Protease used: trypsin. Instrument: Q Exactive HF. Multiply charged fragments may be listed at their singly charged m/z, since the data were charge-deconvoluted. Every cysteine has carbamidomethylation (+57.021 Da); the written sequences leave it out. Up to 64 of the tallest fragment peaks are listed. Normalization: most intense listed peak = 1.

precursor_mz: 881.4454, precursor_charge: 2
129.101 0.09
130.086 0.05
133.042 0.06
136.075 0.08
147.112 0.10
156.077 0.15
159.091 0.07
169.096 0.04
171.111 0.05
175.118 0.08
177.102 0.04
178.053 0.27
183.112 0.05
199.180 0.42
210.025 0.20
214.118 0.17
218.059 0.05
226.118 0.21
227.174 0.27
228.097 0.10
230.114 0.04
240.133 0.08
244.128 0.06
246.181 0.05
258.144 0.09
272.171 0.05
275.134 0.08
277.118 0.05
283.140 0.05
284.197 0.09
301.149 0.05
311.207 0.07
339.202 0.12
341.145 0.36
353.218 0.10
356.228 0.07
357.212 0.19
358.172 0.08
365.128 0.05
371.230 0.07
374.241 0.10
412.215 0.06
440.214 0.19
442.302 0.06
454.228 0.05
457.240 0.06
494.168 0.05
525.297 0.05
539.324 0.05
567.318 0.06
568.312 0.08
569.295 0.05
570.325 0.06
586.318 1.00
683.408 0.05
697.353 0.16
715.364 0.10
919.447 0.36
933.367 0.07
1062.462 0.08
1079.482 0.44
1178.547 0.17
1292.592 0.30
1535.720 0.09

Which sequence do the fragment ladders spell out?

Precursor (2+) at m/z 881.4454: neutral mass 1760.876 Da.

y ions, from the C-terminus, starting at water plus a proton (19.018):
y1 147.112: +128.094 = K
y2 246.181: +99.069 = V
y3 374.241: +128.060 = Q
y5 586.318: +212.077 = possibly D + P
y6 715.364: +129.046 = E
y8 919.447: +204.083 = possibly F + G
y9 1079.482: +160.035 = C(+57.02)
y10 1178.547: +99.065 = V
y11 1292.592: +114.045 = N
y 1535.720: +243.128 = possibly D + K, or R + S
What is left from the last y ion to MH+: 226.16 = possibly L/I + L/I

b ions read from the N-terminal end; the starting point is a proton (1.007):
b2 227.174: +226.167 = possibly L/I + L/I
b3 284.197: +57.023 = G
b4 371.230: +87.033 = S
b 683.408: +312.178 = an unassigned stretch

Between the cleavages of b 371.230 and y 1292.592, by the precursor mass: 99.07 = V

Combined: <226.167>GSVNVC<204.083>E<212.077>QVK. These steps give only the mass of each gap.

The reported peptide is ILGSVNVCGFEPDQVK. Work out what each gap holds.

Gap 226.167 -> IL (226.168)
Gap 204.083 -> GF (204.090)
Gap 212.077 -> PD (212.080)
Its calculated mass is 1760.877 Da, and the precursor gives 1760.876.

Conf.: near certain, 99%
Fragment assignments: 129.101 [y1-H2O] | 130.086 [y1-NH3] | 133.042 [Imm-C(cam)] | 147.112 [y1] | 171.111 [int(LG)] | 199.180 [a2] | 214.118 [int(VN)] | 218.059 [int(CG)] | 226.118 [int(GSV-H2O)] | 227.174 [b2] | 240.133 [int(LGS-H2O)] | 244.128 [int(GSV)] | 246.181 [y2] | 258.144 [int(LGS)] | 277.118 [int(FE)] | 283.140 [int(SVN-H2O)] | 284.197 [b3] | 301.149 [int(SVN)] | 341.145 [int(PDQ)] | 353.218 [b4-H2O] | 356.228 [y3-H2O] | 357.212 [y3-NH3] | 358.172 [int(GSVN)] | 365.128 [int(CGF)] | 371.230 [b4] | 374.241 [y3] | 440.214 [int(PDQV)] | 494.168 [int(CGFE)] | 567.318 [b6-NH3] | 568.312 [y5-H2O] | 569.295 [y5-NH3] | 586.318 [y5] | 683.408 [b7] | 697.353 [y6-H2O] | 715.364 [y6] | 919.447 [y8] | 1062.462 [y9-NH3] | 1079.482 [y9] | 1178.547 [y10] | 1292.592 [y11] | 1535.720 [y14]